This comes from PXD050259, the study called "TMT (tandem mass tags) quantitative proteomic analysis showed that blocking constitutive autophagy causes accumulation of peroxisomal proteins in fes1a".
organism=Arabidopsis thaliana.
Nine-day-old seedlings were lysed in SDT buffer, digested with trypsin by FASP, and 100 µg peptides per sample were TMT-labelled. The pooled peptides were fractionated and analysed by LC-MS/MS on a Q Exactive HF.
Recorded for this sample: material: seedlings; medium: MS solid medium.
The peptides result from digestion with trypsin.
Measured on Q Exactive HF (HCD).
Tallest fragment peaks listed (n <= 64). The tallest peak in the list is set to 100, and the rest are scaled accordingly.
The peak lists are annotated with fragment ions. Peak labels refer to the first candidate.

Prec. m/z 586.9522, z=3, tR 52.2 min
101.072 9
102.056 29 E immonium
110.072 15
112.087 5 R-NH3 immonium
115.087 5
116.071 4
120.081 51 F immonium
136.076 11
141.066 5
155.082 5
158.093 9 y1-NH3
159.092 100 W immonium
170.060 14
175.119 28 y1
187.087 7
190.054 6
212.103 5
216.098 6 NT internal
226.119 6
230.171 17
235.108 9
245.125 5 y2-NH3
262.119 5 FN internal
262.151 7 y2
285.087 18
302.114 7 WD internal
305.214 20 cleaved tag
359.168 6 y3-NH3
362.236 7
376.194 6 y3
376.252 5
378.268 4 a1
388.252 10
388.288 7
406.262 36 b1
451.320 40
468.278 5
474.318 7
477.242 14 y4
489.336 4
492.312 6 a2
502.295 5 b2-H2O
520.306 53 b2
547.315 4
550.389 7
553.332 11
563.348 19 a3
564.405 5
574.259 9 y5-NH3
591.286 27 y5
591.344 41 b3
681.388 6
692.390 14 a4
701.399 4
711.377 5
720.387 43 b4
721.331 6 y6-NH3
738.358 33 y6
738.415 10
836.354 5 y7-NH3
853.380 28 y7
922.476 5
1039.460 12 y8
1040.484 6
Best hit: [TMTpro]-TNAEWDFNTNSR
Certainty: 0.99
Other possibilities: none
Modifications: a TMTpro tag on the N-terminus; Chemical formula: C69[13C]7H112N20[15N]2O26; Calculated monoisotopic mass: 1757.8294 Da; Precursor mass error: +3.1 ppm; Share of listed intensity explained: 69%; Bond coverage: 11 of 11; Neutral mass: 1757.835 Da